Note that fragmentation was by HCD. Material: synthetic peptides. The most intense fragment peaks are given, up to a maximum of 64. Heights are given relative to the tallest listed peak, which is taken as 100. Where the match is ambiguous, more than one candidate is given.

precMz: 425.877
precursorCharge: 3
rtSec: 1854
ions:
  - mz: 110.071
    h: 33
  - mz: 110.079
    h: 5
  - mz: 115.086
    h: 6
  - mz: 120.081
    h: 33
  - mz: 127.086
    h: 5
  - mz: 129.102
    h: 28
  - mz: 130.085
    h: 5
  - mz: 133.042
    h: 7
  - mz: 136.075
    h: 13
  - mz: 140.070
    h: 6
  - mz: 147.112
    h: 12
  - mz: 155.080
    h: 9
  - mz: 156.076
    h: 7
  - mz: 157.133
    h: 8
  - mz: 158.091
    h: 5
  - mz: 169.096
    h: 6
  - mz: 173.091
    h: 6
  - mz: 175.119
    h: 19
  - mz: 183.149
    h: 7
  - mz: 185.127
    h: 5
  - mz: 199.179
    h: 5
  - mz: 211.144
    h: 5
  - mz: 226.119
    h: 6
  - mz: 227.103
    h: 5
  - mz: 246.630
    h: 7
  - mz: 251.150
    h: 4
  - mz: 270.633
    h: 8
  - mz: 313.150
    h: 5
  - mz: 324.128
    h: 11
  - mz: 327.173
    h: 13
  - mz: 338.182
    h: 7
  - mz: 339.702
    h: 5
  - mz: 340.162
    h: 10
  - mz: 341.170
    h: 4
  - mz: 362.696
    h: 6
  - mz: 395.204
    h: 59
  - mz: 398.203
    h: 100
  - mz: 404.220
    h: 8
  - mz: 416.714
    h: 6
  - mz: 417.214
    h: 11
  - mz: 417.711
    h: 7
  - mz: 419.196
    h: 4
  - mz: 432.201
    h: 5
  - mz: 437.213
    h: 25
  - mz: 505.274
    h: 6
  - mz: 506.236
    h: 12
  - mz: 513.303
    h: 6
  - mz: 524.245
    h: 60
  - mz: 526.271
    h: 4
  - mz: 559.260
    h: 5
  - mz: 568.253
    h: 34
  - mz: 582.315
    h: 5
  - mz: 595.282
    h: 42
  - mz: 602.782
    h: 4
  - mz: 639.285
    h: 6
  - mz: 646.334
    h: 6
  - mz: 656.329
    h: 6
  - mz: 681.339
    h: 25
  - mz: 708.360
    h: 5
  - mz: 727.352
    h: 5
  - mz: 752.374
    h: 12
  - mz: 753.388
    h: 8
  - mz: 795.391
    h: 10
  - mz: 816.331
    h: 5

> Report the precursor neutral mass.
1274.609 Da, found by subtracting 1.00728 from the m/z and multiplying the difference by 3.

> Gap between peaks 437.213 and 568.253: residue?
The two peaks differ by 131.040; this matches methionine (M), residue mass 131.040.

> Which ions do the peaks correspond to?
{"y4": 524.245, "y3": 395.204, "y5": 595.282, "b5": 568.253, "imm(H)": 110.071, "b6": 681.339, "b4": 437.213, "y1": 175.119, "imm(Y)": 136.075, "y4-H2O": 506.236, "b7": 752.374, "b3": 324.128, "internal LA-CO": 157.133, "y2": 338.182, "internal LA": 185.127, "y1-NH3": 158.091, "y6": 708.360, "internal HL": 251.150, "b6²⁺": 341.170}

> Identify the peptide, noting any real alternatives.
ADHLMLAEGYR
Assignment confidence: firm, 99%
Other possibilities: none

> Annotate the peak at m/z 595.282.
Peak at m/z 595.282, assigned y5: the last 5 residues (AEGYR), charge 1+.

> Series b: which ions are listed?
b3, b4, b5, b6 and b7.